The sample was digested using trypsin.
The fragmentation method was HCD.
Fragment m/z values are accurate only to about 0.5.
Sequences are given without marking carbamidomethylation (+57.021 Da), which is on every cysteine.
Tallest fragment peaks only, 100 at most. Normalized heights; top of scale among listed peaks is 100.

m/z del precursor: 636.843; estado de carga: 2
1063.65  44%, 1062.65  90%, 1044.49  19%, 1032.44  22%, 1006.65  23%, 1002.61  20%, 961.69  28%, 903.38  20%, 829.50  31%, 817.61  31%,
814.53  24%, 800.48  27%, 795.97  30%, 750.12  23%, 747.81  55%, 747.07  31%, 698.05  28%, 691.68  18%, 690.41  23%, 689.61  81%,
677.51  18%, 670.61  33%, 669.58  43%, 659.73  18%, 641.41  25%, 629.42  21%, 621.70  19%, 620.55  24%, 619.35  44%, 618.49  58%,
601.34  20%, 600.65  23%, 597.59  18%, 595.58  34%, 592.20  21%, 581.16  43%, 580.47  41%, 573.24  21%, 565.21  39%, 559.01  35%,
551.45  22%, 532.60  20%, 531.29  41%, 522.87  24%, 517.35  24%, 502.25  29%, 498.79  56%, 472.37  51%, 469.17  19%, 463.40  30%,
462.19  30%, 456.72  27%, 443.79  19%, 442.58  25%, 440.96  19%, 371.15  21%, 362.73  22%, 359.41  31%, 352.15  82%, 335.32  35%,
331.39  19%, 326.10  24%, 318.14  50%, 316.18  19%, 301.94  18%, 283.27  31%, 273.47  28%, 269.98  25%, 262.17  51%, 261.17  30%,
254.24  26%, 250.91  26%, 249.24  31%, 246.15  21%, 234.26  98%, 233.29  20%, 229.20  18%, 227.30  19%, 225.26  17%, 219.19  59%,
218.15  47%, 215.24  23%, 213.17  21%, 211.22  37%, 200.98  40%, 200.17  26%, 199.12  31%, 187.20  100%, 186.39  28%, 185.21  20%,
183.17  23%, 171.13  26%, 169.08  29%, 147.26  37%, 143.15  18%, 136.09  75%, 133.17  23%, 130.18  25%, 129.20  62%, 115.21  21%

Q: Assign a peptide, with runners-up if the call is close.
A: LPTGSGANISIDK, 0.99

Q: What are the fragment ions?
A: 147.26 -> y1; 262.17 -> y2; 462.19 -> y4; 689.61 -> y6; 817.61 -> y8; 961.69 -> y10; 1062.65 -> y11; 580.47 -> y12++; 211.22 -> b2; 129.20 -> y1-H2O; 800.48 -> y8-NH3; 183.17 -> a2; 690.41 -> y6 13C; 1063.65 -> y11 13C

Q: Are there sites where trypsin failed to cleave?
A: The peptide contains none.

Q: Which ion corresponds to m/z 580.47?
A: For m/z 580.47, the assignment is y12++: the last 12 residues (PTGSGANISIDK), charge 2+.

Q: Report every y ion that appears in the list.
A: y1, y2, y4, y6, y8, y10, y11 and y12.

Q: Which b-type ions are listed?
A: b2.